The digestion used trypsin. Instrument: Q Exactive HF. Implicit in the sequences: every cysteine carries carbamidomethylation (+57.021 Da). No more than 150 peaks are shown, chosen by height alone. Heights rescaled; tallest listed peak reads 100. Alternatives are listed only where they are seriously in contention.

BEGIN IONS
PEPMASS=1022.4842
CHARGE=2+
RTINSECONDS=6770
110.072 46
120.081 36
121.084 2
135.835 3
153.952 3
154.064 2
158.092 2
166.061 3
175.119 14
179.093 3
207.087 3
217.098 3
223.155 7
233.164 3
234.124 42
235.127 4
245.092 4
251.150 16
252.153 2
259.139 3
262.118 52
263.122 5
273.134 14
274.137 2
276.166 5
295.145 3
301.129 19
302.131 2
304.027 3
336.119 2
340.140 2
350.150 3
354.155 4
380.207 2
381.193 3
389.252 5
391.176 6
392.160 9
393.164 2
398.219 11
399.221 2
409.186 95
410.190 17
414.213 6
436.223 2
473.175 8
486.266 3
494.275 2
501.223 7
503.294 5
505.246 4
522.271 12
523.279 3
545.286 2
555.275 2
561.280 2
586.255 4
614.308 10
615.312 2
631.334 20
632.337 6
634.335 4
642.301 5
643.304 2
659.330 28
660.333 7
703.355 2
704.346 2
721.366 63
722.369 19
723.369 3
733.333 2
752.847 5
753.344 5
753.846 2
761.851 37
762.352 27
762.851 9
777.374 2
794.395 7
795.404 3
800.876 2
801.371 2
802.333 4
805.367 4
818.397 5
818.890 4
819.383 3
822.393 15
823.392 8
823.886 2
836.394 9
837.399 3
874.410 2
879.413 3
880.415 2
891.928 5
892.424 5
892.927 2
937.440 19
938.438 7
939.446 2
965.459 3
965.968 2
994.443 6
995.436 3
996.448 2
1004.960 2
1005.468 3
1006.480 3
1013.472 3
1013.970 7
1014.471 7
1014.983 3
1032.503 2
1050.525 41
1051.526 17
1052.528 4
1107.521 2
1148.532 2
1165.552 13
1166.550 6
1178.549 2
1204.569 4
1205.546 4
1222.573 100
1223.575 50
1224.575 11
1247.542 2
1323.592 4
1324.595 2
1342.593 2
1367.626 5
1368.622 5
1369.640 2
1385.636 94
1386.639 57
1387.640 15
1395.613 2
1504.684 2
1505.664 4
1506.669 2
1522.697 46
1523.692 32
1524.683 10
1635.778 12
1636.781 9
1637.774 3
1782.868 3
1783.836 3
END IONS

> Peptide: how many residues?
It contains 17 residues.

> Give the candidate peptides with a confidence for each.
NFFLHYGDLTDSMNLTR
Certainty: 99%

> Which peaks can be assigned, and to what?
110.072 (Imm-H), 120.081 (Imm-F), 121.084 (Imm-F isotope), 158.092 (y1-NH3+), 175.119 (y1+), 223.155 (LH-CO internal), 234.124 (a2+), 235.127 (a2+ isotope), 245.092 (b2-NH3+), 251.150 (LH internal), 252.153 (LH internal isotope), 259.139 (y2-NH3+), 262.118 (b2+), 263.122 (b2+ isotope), 273.134 (HY-CO internal), 274.137 (HY-CO internal isotope), 276.166 (y2+), 295.145 (FF internal), 301.129 (HY internal), 302.131 (HY internal isotope), 336.119 (YGD internal), 381.193 (a3+), 389.252 (y3+), 391.176 (b3-H2O+), 392.160 (b3-NH3+), 393.164 (b3-NH3+ isotope), 398.219 (FLH internal), 399.221 (FLH internal isotope), 409.186 (b3+), 410.190 (b3+ isotope), 414.213 (LHY internal), 473.175 (HYGD internal), 486.266 (y4-NH3+), 494.275 (a4+), 503.294 (y4+), 505.246 (b4-NH3+), 522.271 (b4+), 523.279 (b4+ isotope), 545.286 (FFLH internal), 561.280 (FLHY internal), 631.334 (a5+), 632.337 (a5+ isotope), 634.335 (y5+), 642.301 (b5-NH3+), 643.304 (b5-NH3+ isotope), 659.330 (b5+), 660.333 (b5+ isotope), 703.355 (y6-H2O+), 704.346 (y6-NH3+), 721.366 (y6+), 722.369 (y6+ isotope), 723.369 (y6+ 2nd isotope), 752.847 (y13-H2O++), 753.344 (y13-NH3++), 753.846 (y13-NH3++ isotope), 761.851 (y13++), 762.352 (y13++ isotope), 762.851 (y13++ 2nd isotope), 794.395 (a6+), 795.404 (a6+ isotope), 805.367 (b6-NH3+), 818.397 (y14++), 822.393 (b6+), 823.392 (b6+ isotope), 836.394 (y7+), 837.399 (y7+ isotope), 879.413 (b7+), 880.415 (b7+ isotope), 891.928 (y15++), 892.424 (y15++ isotope), 892.927 (y15++ 2nd isotope), 937.440 (y8+), 938.438 (y8+ isotope), 939.446 (y8+ 2nd isotope), 965.459 (y16++), 965.968 (y16++ isotope), 994.443 (b8+), 1013.472 (p-H2O++), 1013.970 (p-NH3++), 1014.471 (p-NH3++ isotope), 1050.525 (y9+), 1051.526 (y9+ isotope), 1052.528 (y9+ 2nd isotope), 1107.521 (b9+), 1148.532 (y10-NH3+), 1165.552 (y10+), 1166.550 (y10+ isotope), 1204.569 (y11-H2O+), 1205.546 (y11-NH3+), 1222.573 (y11+), 1223.575 (y11+ isotope), 1224.575 (y11+ 2nd isotope), 1323.592 (b11+), 1324.595 (b11+ isotope), 1367.626 (y12-H2O+), 1368.622 (y12-H2O+ isotope), 1385.636 (y12+), 1386.639 (y12+ isotope), 1387.640 (y12+ 2nd isotope), 1504.684 (y13-H2O+), 1505.664 (y13-NH3+), 1506.669 (y13-NH3+ isotope), 1522.697 (y13+), 1523.692 (y13+ isotope), 1524.683 (y13+ 2nd isotope), 1635.778 (y14+), 1636.781 (y14+ isotope), 1637.774 (y14+ 2nd isotope)

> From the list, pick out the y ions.
y1, y2, y3, y4, y5, y6, y7, y8, y9, y10, y11, y12, y13, y14, y15 and y16.

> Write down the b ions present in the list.
b2, b3, b4, b5, b6, b7, b8, b9 and b11.